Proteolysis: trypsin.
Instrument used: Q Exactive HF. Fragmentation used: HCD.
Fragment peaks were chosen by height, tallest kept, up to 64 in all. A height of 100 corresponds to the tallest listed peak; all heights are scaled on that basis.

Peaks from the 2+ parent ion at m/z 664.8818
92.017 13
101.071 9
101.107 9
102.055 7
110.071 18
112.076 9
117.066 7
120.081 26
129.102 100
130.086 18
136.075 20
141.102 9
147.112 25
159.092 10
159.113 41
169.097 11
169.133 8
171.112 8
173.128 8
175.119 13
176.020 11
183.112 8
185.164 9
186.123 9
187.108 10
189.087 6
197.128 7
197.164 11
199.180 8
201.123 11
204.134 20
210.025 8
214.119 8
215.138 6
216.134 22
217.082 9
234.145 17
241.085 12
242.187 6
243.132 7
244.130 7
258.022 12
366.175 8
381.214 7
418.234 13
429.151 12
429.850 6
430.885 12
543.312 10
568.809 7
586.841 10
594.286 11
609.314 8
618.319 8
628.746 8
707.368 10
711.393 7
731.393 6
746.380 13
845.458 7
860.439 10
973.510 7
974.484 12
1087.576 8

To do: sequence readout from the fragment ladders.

The neutral mass calculated from the precursor m/z 664.8818 and charge 2+ is 1327.749 Da.

The y series is read from the C-terminus and starts from water plus a proton (19.018):
y1 147.112: +128.094 = K
y2 234.145: +87.033 = S
y3 381.214: +147.069 = F
y5 609.314: +228.100 = a gap that could be D + L/I, or E + V, or M + P, or N + N
y6 746.380: +137.066 = H
y7 845.458: +99.078 = V
y8 974.484: +129.026 = E
y9 1087.576: +113.092 = L/I
Whole peptide (MH+) minus the last y ion: 241.18 = a gap that could be K + L/I

Sequence with mass gaps: <241.18>LEVH<228.100>FSK. L is written for L/I.

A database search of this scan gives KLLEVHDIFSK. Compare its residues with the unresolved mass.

241.18 = KL (calculated 241.179)
228.100 = DI (calculated 228.111)
Peptide mass: 1327.750 Da (calculated).

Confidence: 99%
Annotation: y1-H2O at 129.102, imm F at 120.081, y1 at 147.112, y2-H2O at 216.134, y1-NH3 at 130.086, imm H at 110.071, y2 at 234.145, b7 2+ at 418.234, y6 at 746.380, y8 at 974.484, a1 at 101.107, y9 at 1087.576, y5 at 609.314, int EVH at 366.175, y3 at 381.214, imm E at 102.055, y7 at 845.458, b2 at 242.187